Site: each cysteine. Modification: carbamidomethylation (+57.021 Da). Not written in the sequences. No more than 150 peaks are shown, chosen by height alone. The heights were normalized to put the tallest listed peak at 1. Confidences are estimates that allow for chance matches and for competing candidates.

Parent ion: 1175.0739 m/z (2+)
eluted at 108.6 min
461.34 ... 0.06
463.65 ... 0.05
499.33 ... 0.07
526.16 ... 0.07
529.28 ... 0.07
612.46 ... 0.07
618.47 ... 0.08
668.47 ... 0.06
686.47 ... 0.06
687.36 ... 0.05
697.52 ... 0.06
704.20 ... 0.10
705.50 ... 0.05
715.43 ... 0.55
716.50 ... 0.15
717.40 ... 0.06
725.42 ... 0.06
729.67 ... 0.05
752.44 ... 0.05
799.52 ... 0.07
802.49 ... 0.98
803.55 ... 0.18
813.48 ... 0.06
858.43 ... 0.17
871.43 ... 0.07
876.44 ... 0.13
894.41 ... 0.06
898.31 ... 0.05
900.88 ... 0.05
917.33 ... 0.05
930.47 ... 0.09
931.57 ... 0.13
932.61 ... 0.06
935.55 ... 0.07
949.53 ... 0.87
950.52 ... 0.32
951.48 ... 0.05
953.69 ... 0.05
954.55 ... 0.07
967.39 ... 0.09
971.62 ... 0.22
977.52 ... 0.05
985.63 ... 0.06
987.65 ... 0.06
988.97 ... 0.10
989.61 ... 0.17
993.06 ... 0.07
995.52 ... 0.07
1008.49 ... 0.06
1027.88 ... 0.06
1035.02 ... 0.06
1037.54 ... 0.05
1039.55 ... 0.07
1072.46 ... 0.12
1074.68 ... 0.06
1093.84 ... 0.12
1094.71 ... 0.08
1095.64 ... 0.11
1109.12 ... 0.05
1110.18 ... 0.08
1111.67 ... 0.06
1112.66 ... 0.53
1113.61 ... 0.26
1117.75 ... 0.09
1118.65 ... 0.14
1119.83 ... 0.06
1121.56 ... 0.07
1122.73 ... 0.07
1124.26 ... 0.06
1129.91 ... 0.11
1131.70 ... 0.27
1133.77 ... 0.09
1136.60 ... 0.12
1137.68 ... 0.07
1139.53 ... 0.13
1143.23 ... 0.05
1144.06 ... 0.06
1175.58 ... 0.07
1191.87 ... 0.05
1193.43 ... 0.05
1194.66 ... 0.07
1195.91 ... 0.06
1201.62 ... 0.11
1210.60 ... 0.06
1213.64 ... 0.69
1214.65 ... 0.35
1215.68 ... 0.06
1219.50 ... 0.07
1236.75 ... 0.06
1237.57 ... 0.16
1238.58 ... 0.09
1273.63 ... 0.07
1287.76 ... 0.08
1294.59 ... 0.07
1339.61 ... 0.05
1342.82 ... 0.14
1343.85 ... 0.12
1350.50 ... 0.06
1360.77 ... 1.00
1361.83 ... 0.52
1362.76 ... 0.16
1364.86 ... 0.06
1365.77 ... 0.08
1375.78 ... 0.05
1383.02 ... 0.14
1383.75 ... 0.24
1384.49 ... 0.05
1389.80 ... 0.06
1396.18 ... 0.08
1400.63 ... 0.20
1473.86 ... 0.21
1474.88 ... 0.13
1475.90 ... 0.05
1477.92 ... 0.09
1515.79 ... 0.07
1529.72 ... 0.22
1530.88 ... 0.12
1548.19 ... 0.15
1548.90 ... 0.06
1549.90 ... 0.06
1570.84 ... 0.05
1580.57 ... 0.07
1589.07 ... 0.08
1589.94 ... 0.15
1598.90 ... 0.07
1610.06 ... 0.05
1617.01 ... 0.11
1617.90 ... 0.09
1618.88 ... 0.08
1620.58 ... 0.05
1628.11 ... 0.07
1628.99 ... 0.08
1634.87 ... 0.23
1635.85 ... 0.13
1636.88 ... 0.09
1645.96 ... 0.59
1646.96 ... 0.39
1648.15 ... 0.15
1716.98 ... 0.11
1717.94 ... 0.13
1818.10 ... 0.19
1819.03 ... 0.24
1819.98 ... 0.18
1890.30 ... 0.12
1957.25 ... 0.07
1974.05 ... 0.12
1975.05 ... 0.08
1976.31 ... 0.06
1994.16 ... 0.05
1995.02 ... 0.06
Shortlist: {"MLDTATAGDIFTYFSPEIQTK": "almost certain"}
Modifications: none
Molecular formula: C106H161N23O35S
Calculated monoisotopic mass: 2348.1246 Da
Error: +3.7 ppm
Share of listed intensity explained: 60%
Backbone bonds with an ion: 13 of 20
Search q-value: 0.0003
Source protein: Magnesium transporter MgtE (mgtE, Q600H0)
Protein positions: 52-72
Residues whose order the peaks leave open: M1-T4, G8-D9, E17-I18, Q19-K21
Annotation:
m/z 461.34: b(4)
m/z 618.47: y(5)
m/z 686.47: b(7)-H2O
m/z 697.52: y(6)-H2O
m/z 704.20: b(7)
m/z 715.43: y(6)
m/z 716.50: y(6) 13C
m/z 802.49: y(7)
m/z 803.55: y(7) 13C
m/z 858.43: b(9)-H2O
m/z 876.44: b(9)
m/z 931.57: y(8)-H2O
m/z 949.53: y(8)
m/z 950.52: y(8) 13C
m/z 971.62: b(10)-H2O
m/z 989.61: b(10)
m/z 1095.64: y(9)-NH3
m/z 1112.66: y(9)
m/z 1113.61: y(9) 13C
m/z 1118.65: b(11)-H2O
m/z 1119.83: b(11)-H2O 13C
m/z 1136.60: b(11)
m/z 1137.68: b(11) 13C
m/z 1213.64: y(10)
m/z 1214.65: y(10) 13C
m/z 1237.57: b(12)
m/z 1238.58: b(12) 13C
m/z 1342.82: y(11)-H2O
m/z 1343.85: y(11)-H2O 13C
m/z 1360.77: y(11)
m/z 1361.83: y(11) 13C
m/z 1400.63: b(13)
m/z 1473.86: y(12)
m/z 1474.88: y(12) 13C
m/z 1529.72: b(14)-H2O
m/z 1530.88: b(14)-H2O 13C
m/z 1570.84: y(13)-H2O
m/z 1634.87: b(15)
m/z 1635.85: b(15) 13C
m/z 1645.96: y(14)
m/z 1646.96: y(14) 13C
m/z 1716.98: y(15)
m/z 1717.94: y(15) 13C
m/z 1818.10: y(16)
m/z 1819.03: y(16) 13C
m/z 1974.05: b(18)
m/z 1975.05: b(18) 13C

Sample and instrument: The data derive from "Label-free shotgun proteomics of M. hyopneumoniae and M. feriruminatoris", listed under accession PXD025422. Species in the dataset: Mesomycoplasma hyopneumoniae 232 and Mycoplasma feriruminatoris. Whole-proteome label-free shotgun comparison of a slow-growing mycoplasma (M. hyopneumoniae) and a fast-growing one (M. feriruminatoris) to study proteome features linked to growth rate. Cells of each species were grown in their own medium, lysed with urea or SDS buffer, with two biological replicates per condition and species. Sample details: strain: 232; material: cells; medium: Hayflick medium without glucose with 0.5% sodium pyruvate; time: 48 h growth. Cleavage enzyme: trypsin. Spectra were recorded on LTQ Orbitrap Velos using CID fragmentation. Fragments were measured at unit resolution, so match them within 0.5 m/z.